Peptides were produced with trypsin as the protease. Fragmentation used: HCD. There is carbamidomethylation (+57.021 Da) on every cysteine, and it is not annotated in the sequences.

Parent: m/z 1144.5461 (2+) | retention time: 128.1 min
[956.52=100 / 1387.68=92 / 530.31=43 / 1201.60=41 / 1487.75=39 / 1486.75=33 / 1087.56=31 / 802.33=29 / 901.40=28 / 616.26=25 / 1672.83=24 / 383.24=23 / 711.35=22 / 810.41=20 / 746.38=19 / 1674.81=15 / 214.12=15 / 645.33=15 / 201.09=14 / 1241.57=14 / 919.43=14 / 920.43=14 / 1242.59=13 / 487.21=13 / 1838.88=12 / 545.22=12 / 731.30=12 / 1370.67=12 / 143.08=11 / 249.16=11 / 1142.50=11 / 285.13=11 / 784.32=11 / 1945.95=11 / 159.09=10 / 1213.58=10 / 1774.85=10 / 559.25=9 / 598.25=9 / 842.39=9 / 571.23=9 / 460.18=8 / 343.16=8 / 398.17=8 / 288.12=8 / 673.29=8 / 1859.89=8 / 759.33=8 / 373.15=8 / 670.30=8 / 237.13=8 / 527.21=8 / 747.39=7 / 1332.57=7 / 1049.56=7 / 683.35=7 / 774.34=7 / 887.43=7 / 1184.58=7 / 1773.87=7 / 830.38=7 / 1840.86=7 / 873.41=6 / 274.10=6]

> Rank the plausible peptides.
AAAESGEWVWNMPLTDFHVK, almost certain

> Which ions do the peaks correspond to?
143.08 [b2]; 159.09 [imm W]; 201.09 [AE internal]; 214.12 [b3]; 237.13 [HV internal]; 274.10 [ESG internal]; 285.13 [FH internal]; 288.12 [AES internal]; 343.16 [b4]; 373.15 [GEW internal]; 383.24 [y3]; 460.18 [SGEW internal]; 487.21 [b6]; 530.31 [y4]; 598.25 [b7-H2O]; 616.26 [b7]; 645.33 [y5]; 711.35 [PLTDFH internal]; 746.38 [y6]; 774.34 [a8]; 784.32 [b8-H2O]; 802.33 [b8]; 873.41 [a9]; 901.40 [b9]; 956.52 [y8]; 1087.56 [y9]; 1184.58 [y10-NH3]; 1201.60 [y10]; 1332.57 [b12]; 1387.68 [y11]; 1486.75 [y12]; 1487.75 [y12 isotope]; 1672.83 [y13]

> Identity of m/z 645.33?
The m/z 645.33 peak is y5, meaning the last 5 residues (DFHVK), charge 1+.